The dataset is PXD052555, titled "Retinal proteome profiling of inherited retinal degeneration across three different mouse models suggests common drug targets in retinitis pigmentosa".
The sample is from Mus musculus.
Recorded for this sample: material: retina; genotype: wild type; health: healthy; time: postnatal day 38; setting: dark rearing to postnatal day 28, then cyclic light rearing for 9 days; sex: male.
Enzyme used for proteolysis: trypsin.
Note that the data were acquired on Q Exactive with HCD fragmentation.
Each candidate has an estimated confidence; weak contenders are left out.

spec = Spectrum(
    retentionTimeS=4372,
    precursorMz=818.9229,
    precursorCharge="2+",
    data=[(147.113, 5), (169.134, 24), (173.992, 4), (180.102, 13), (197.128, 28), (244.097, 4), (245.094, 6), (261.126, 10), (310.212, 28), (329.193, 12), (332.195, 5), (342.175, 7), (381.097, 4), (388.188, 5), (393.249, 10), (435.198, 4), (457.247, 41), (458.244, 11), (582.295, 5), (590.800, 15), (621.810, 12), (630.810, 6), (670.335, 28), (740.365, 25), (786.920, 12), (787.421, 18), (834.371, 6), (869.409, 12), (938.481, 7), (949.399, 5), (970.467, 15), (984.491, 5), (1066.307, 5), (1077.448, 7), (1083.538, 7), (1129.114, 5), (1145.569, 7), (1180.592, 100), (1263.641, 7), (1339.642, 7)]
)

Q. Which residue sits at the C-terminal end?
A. The residue is arginine (R).

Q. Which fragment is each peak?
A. 329.193 = y3+; 740.365 = y8+; 869.409 = y9+; 1083.538 = y11+; 1180.592 = y12+; 590.800 = y12++; 197.128 = b2+; 310.212 = b3+; 457.247 = b4+; 393.249 = b4-CH4SO+; 169.134 = a2+; 786.920 = p-CH4SO++; 245.094 = int. M(ox)P; 261.126 = int. LM(ox); 787.421 = p-CH4SO++ isotope

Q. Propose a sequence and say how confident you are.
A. PVLM(ox)PLTEGPGAEGPR, firm, 99%